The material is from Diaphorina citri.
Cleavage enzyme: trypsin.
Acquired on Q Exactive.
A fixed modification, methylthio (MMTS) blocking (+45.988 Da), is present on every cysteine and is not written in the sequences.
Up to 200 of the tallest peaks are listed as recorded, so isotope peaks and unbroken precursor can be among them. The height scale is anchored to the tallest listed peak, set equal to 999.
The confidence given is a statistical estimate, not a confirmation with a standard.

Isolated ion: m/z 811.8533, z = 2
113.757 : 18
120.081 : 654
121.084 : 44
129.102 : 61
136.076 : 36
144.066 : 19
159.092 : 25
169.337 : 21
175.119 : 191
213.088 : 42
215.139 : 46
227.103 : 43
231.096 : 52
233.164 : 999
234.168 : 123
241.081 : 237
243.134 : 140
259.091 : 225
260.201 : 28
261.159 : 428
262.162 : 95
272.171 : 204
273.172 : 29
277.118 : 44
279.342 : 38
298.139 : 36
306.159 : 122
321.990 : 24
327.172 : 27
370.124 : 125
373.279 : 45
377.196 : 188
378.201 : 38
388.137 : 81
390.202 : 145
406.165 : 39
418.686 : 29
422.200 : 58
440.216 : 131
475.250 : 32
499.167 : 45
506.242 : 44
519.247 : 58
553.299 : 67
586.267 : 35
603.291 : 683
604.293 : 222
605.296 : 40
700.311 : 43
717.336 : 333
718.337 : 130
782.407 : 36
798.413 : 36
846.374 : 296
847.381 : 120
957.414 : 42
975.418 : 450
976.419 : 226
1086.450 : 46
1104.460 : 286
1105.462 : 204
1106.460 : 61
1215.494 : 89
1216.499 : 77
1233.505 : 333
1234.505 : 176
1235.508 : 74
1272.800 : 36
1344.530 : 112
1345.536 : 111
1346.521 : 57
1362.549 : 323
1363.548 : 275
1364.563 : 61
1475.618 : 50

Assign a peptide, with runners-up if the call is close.
FLEEEEENPEAMR
Posterior probability: 0.99

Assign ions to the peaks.
| m/z | ion |
|---|---|
| 120.081 | imm(F) |
| 121.084 | imm(F) isotope |
| 175.119 | y1 |
| 215.139 | internal-LE-CO |
| 227.103 | internal-PE |
| 231.096 | internal-EE-CO |
| 233.164 | a2 |
| 234.168 | a2 isotope |
| 241.081 | internal-EE-H2O |
| 243.134 | internal-LE |
| 259.091 | internal-EE |
| 261.159 | b2 |
| 262.162 | b2 isotope |
| 298.139 | internal-PEA |
| 306.159 | y2 |
| 370.124 | internal-EEE-H2O |
| 377.196 | y3 |
| 378.201 | y3 isotope |
| 388.137 | internal-EEE |
| 390.202 | b3 |
| 506.242 | y4 |
| 519.247 | b4 |
| 586.267 | y5-NH3 |
| 603.291 | y5 |
| 604.293 | y5 isotope |
| 605.296 | y5 2nd isotope |
| 700.311 | y6-NH3 |
| 717.336 | y6 |
| 718.337 | y6 isotope |
| 846.374 | y7 |
| 847.381 | y7 isotope |
| 957.414 | y8-H2O |
| 975.418 | y8 |
| 976.419 | y8 isotope |
| 1086.450 | y9-H2O |
| 1104.460 | y9 |
| 1105.462 | y9 isotope |
| 1106.460 | y9 2nd isotope |
| 1215.494 | y10-H2O |
| 1216.499 | y10-H2O isotope |
| 1233.505 | y10 |
| 1234.505 | y10 isotope |
| 1235.508 | y10 2nd isotope |
| 1344.530 | y11-H2O |
| 1345.536 | y11-H2O isotope |
| 1362.549 | y11 |
| 1363.548 | y11 isotope |
| 1475.618 | y12 |

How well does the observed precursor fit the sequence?
The expected m/z is 811.8538, making the error -0.6 ppm.